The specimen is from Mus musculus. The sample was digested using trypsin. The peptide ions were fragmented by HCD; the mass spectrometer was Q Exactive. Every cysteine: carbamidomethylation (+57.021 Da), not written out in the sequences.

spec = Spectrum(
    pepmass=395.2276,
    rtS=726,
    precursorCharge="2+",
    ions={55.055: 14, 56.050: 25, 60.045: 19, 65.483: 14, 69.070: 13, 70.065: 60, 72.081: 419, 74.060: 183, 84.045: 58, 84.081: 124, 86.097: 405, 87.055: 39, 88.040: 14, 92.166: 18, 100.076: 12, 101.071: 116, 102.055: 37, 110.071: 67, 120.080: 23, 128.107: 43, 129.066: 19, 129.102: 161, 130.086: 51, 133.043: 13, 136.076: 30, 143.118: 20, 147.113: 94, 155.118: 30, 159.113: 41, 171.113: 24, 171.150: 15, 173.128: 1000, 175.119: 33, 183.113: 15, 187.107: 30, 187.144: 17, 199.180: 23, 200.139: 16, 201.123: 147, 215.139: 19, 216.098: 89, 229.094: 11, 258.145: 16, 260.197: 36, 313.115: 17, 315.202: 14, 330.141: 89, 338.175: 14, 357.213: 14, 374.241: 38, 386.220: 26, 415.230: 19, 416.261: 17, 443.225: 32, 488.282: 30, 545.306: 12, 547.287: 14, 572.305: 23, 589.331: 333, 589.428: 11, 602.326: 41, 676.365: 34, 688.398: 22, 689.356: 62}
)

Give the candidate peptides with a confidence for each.
TVTNNLK
P(correct): 99%

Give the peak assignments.
173.13 is a2, 72.08 is Imm-V, 86.10 is Imm-L/I, 589.33 is y5, 74.06 is a1, 129.10 is y1-H2O, 201.12 is b2, 84.08 is Imm-K-NH3, 147.11 is y1, 330.14 is int TNN, 216.10 is int TN, 130.09 is y1-NH3, 87.06 is Imm-N, 374.24 is y3, 260.20 is y2, 443.23 is int TNNL, 488.28 is y4, 386.22 is precursor-H2O²⁺, 572.31 is y5-NH3, 688.40 is y6, 183.11 is b2-H2O, 357.21 is y3-NH3, 229.09 is int NN

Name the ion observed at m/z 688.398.
m/z 688.398 is due to y6, that is, the last 6 residues (VTNNLK), charge 1+.

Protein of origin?
Tropomyosin alpha-1 chain (Tpm1, P58771), residues 199 to 205.